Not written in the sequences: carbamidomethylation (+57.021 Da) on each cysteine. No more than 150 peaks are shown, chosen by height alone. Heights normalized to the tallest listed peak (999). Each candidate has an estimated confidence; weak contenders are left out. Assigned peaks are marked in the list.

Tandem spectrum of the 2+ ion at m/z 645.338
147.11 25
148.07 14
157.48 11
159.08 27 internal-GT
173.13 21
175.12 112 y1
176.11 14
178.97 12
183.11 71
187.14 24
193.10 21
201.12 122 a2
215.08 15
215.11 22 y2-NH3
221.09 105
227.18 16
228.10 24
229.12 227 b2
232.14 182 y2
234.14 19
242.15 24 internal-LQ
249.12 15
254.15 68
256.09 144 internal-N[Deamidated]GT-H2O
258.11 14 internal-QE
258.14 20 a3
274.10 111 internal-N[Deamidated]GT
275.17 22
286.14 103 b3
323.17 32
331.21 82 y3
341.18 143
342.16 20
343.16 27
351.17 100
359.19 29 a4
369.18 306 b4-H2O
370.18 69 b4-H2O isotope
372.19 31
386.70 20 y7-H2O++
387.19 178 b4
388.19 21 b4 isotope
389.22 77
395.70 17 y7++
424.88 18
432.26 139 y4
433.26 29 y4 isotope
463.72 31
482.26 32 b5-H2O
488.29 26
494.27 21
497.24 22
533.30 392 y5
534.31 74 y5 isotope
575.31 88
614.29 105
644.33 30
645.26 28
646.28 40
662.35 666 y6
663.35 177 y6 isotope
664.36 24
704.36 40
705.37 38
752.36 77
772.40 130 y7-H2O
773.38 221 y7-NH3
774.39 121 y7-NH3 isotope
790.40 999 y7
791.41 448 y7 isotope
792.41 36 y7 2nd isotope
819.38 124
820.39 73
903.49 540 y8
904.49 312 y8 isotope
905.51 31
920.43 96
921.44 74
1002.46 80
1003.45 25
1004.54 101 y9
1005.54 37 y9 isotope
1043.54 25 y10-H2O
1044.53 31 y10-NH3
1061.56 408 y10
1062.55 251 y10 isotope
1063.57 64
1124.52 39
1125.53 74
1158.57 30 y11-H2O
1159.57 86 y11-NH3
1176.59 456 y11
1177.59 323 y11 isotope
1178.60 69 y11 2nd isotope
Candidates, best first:
1. IN[Deamidated]GTLQETTVGR	almost certain
Formula: C53H92N16O21; Backbone bonds with an ion: 11 of 11; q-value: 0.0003; Protein: DNA-directed RNA polymerase subunit beta' (rpoC, Q6MJ10); Protein positions: 552-563; Organism: Bdellovibrio bacteriovorus; Order not shown by the fragments: none

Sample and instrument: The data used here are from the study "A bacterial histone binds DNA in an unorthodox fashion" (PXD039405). Experimental condition: organism: Bdellovibrio bacteriovorus; material: cells; extract: whole cell extract; method: Q Exactive, HCD, 120 min gradient. Digest: trypsin. The fragments were produced by HCD.